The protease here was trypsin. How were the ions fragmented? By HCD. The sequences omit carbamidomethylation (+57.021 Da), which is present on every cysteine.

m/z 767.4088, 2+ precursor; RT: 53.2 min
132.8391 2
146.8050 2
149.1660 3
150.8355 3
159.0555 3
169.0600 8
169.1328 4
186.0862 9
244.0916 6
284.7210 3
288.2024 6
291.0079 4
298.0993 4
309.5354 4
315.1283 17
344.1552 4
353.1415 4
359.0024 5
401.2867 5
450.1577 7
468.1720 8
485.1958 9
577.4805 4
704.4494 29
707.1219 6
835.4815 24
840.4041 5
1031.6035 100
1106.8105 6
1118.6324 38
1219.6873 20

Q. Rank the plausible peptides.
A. ANETSPVMGFVLLR
Confidence: 0.99

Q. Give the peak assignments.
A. 1031.6035 y9 | 1118.6324 y10 | 704.4494 y6 | 835.4815 y7 | 1219.6873 y11 | 315.1283 b3 | 186.0862 b2 | 485.1958 b5-H2O | 169.0600 b2-NH3 | 288.2024 y2 | 244.0916 NE internal | 401.2867 y3 | 298.0993 b3-NH3

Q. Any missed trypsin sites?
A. Count: 0.

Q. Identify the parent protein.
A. Olfactory receptor 2S2 (OR2S2, Q9NQN1), residues 4 to 17.